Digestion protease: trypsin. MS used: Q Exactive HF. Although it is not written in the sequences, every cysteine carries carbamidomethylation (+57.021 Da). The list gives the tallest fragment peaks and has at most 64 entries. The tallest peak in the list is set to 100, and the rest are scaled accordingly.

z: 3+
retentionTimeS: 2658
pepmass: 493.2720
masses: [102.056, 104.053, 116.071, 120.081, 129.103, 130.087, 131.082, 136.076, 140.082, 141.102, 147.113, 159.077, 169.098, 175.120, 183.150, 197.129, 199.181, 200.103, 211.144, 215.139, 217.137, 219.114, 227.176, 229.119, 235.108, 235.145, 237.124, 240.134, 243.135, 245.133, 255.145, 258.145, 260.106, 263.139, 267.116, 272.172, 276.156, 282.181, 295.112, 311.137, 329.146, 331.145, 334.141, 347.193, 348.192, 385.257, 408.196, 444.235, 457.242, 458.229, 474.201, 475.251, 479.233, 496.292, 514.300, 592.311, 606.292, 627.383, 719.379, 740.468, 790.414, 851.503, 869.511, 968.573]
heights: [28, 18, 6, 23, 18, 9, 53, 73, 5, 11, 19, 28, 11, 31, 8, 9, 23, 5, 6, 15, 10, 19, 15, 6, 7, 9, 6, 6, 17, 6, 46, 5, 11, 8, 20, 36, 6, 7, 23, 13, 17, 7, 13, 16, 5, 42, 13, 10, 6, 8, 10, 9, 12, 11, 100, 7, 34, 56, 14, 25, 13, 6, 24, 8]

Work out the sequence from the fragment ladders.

The precursor is at m/z 493.2720, its charge is 3+, and its neutral mass is 1476.794 Da.

Reading from the C-terminal end, the y series starts at water plus a proton (19.018):
y1 175.120: +156.102 = R
y2 272.172: +97.052 = P
y3 385.257: +113.085 = L/I
y4 514.300: +129.043 = E
y5 627.383: +113.083 = L/I
y6 740.468: +113.085 = L/I
y7 869.511: +129.043 = E
y8 968.573: +99.062 = V
What remains between the final y ion and the whole peptide (MH+)? 509.23 = a gap, not read here

These steps get as far as {509.23}VELLELPR, leaving the gaps open. Any L could be I.

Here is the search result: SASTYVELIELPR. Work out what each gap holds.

509.23 Da is SASTY, whose residues add up to 509.212.
Total: 1476.782 Da calculated, 1476.794 Da from the precursor.

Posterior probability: 0.99
Peak assignments:
imm E	102.056
a2	131.082
imm Y	136.076
b2	159.077
y1	175.120
internal LP-CO	183.150
internal LI-CO	199.181
internal LP	211.144
internal EL-CO	215.139
internal LI	227.176
internal VE	229.119
internal YV-CO	235.145
internal EL	243.135
y2-NH3	255.145
internal YV	263.139
y2	272.172
b4-H2O	329.146
y3	385.257
y4-H2O	496.292
y4	514.300
y5	627.383
y6	740.468
y7-H2O	851.503
y7	869.511
y8	968.573